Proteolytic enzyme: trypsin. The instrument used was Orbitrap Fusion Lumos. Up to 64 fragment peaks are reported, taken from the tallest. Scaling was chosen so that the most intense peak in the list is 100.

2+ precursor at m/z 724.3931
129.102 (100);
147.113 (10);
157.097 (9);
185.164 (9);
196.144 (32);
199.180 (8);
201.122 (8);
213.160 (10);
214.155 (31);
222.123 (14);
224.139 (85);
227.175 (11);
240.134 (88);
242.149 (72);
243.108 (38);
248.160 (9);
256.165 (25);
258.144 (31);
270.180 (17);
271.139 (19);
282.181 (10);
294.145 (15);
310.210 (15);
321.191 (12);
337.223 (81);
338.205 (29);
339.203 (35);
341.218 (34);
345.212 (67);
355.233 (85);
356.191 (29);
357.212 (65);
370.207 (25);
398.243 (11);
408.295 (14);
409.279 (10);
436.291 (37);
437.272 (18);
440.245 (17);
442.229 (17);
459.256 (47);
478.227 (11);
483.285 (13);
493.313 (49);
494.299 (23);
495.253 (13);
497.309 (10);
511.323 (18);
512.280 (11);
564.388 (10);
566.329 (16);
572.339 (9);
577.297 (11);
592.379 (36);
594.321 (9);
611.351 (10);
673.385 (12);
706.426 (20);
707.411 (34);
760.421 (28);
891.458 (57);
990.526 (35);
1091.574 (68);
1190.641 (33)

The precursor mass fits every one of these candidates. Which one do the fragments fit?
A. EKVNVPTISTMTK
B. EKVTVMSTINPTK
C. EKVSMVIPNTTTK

EKVTVMSTINPTK, listed as B. Matched b and y ions stand at 6 for A, 13 for B and 6 for C.

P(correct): 0.99
Annotated peaks: y_1-H2O 129.102 | y_1 147.113 | b_2-H2O 240.134 | y_2 248.160 | b_2 258.144 | b_3-H2O 339.203 | y_3 345.212 | b_3 357.212 | b_4-H2O 440.245 | y_4-NH3 442.229 | y_4 459.256 | y_5 572.339 | y_6 673.385 | y_7 760.421 | y_8 891.458 | y_9 990.526 | y_10 1091.574 | y_11 1190.641